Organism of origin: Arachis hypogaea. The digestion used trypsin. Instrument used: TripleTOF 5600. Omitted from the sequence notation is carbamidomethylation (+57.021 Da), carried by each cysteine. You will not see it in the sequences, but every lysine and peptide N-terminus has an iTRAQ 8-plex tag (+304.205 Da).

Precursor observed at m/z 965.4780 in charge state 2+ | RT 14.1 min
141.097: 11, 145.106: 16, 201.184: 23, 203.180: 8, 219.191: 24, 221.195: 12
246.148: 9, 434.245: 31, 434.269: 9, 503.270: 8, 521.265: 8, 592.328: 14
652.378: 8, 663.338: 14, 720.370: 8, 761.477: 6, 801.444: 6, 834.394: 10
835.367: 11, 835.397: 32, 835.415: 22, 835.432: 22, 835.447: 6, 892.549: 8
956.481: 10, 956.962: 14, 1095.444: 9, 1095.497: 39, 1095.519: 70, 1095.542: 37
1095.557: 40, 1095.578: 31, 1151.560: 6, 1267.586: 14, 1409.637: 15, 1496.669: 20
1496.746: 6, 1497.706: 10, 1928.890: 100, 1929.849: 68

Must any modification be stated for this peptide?
No, nothing to report.

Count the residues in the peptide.
It contains 15 residues.

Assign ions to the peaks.
434.245 → b1
503.270 → b2-H2O
592.328 → b3
720.370 → b5
835.415 → b6
956.481 → p-H2O^2
956.962 → p-NH3^2
1095.519 → b8
1267.586 → y11
1409.637 → y13
1496.669 → y14

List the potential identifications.
ESAAGDPYTISNMNR - 0.99

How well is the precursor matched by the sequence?
Using the theoretical m/z of 965.4675, one obtains an error of +10.9 ppm.

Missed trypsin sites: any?
It has none.

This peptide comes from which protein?
DCD domain-containing protein (Ahy_B10g106297, A0A444XAE0), residues 487 to 501 (not unique: other genes encoding it, 1).